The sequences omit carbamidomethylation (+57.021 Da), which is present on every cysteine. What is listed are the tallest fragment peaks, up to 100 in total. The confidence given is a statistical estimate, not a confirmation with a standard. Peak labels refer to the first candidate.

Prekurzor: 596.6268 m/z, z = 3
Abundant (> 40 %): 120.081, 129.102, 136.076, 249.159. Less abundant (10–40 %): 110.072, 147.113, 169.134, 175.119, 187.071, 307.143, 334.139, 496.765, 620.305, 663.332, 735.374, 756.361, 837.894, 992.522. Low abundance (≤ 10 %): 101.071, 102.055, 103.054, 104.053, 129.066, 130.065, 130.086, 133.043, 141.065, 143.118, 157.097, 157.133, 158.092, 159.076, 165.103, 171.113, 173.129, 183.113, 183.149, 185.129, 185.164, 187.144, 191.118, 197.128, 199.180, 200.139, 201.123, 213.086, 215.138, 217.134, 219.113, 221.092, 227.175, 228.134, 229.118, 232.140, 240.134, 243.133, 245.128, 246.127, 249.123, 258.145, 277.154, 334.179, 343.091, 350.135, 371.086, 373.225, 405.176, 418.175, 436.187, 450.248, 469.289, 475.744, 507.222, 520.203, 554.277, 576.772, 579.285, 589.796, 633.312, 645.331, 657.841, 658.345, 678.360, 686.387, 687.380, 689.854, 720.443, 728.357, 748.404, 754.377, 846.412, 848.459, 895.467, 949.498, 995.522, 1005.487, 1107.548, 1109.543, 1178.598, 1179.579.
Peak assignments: 147.113 is y_1; 307.143 is y_2; 436.187 is y_3; 507.222 is y_4; 620.305 is y_5; 748.404 is y_6; 895.467 is y_7; 992.522 is y_8; 496.765 is y_8^2+; 1107.548 is y_9; 554.277 is y_9^2+; 589.796 is y_10^2+; 663.332 is y_11^2+; 756.361 is y_13^2+; 837.894 is y_14^2+; 277.154 is b_2; 334.179 is b_3; 129.102 is y_1-18; 130.086 is y_1-17; 418.175 is y_3-18; 249.159 is a_2; 157.133 is LA-28 internal; 159.076 is GE-28 internal; 185.129 is LA internal; 187.071 is GE internal; 191.118 is FA-28 internal; 213.086 is DP internal; 217.134 is PF-28 internal; 219.113 is FA internal; 221.092 is YG internal; 245.128 is PF internal; 334.139 is GEF internal; 350.135 is YGE internal; 373.225 is PFK internal; 405.176 is GEFA internal; 686.387 is PFKLAE internal; 102.055 is immonium E; 120.081 is immonium F; 133.043 is immonium C(cam); 136.076 is immonium Y
Possible identities: {"LYGEFADPFKLAECK": "near certain"}
Modified residues: only the fixed ones | Molecular formula: C83H122N18O24S | Calculated monoisotopic mass: 1786.8600 Da | Share of listed intensity explained: 66% | Source protein: Nuclear pore complex protein Nup155 (NUP155, O75694) | Position in protein: 1188-1202 | Organism: Homo sapiens | Precursor neutral mass: 1786.859 Da

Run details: The material is from Homo sapiens. Experimental condition: material: cell line; strain: OVCA433. Digest: trypsin. Fragmented using HCD.